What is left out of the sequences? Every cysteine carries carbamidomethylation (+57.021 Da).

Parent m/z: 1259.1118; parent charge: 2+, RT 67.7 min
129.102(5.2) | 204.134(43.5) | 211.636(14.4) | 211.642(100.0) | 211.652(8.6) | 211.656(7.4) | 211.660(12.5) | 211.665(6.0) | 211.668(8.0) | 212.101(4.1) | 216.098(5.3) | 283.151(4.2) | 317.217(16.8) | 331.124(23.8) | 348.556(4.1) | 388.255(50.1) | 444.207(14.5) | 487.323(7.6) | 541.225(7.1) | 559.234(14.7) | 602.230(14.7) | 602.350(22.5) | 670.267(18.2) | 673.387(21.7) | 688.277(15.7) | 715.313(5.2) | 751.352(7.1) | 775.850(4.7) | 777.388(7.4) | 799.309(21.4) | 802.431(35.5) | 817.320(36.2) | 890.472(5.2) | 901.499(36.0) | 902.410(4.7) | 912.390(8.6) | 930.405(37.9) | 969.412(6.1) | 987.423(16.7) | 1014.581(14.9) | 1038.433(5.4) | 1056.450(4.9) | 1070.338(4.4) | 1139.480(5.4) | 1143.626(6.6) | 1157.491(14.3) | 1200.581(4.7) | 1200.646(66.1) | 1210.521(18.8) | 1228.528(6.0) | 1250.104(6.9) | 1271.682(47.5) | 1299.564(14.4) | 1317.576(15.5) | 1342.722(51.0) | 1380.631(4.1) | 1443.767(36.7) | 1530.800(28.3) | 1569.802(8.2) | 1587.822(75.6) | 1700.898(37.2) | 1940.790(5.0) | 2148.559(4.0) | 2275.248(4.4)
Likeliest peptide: SQDLDEELGSTAAGEIVEADVAIGK - confident
PTMs: none | Chemical formula: C105H173N27O44 | Calculated monoisotopic mass: 2516.2130 Da | Bonds covered: 22 of 24 | Observed mass: 2516.209 Da | Order not fixed by the main ion series: S1-Q2, G24-K25
Annotation:
129.102(5.2) (y1-H2O) | 204.134(43.5) (y2) | 211.636(14.4) (n/a) | 211.642(100.0) (n/a) | 211.652(8.6) (n/a) | 211.656(7.4) (n/a) | 211.660(12.5) (n/a) | 211.665(6.0) (n/a) | 211.668(8.0) (n/a) | 212.101(4.1) (n/a) | 216.098(5.3) (b2) | 283.151(4.2) (n/a) | 317.217(16.8) (y3) | 331.124(23.8) (b3) | 348.556(4.1) (n/a) | 388.255(50.1) (y4) | 444.207(14.5) (b4) | 487.323(7.6) (y5) | 541.225(7.1) (b5-H2O) | 559.234(14.7) (b5) | 602.230(14.7) (n/a) | 602.350(22.5) (y6) | 670.267(18.2) (b6-H2O) | 673.387(21.7) (y7) | 688.277(15.7) (b6) | 715.313(5.2) (n/a) | 751.352(7.1) (n/a) | 775.850(4.7) (n/a) | 777.388(7.4) (n/a) | 799.309(21.4) (b7-H2O) | 802.431(35.5) (y8) | 817.320(36.2) (b7) | 890.472(5.2) (n/a) | 901.499(36.0) (y9) | 902.410(4.7) (a8) | 912.390(8.6) (b8-H2O) | 930.405(37.9) (b8) | 969.412(6.1) (b9-H2O) | 987.423(16.7) (b9) | 1014.581(14.9) (y10) | 1038.433(5.4) (n/a) | 1056.450(4.9) (b10-H2O) | 1070.338(4.4) (n/a) | 1139.480(5.4) (n/a) | 1143.626(6.6) (y11) | 1157.491(14.3) (b11-H2O) | 1200.581(4.7) (n/a) | 1200.646(66.1) (y12) | 1210.521(18.8) (n/a) | 1228.528(6.0) (b12-H2O) | 1250.104(6.9) (precursor-H2O^2) | 1271.682(47.5) (y13) | 1299.564(14.4) (b13-H2O) | 1317.576(15.5) (b13) | 1342.722(51.0) (y14) | 1380.631(4.1) (n/a) | 1443.767(36.7) (y15) | 1530.800(28.3) (y16) | 1569.802(8.2) (y17-H2O) | 1587.822(75.6) (y17) | 1700.898(37.2) (y18) | 1940.790(5.0) (n/a) | 2148.559(4.0) (n/a) | 2275.248(4.4) (n/a)

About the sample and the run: The material is from Homo sapiens. Sample details: strain: U2OS; material: cells; extract: SUMO-modified peptides enriched; method: Q Exactive HF, fractionated; fraction: fraction 4. For digestion, trypsin was used. Precursors were fragmented using HCD.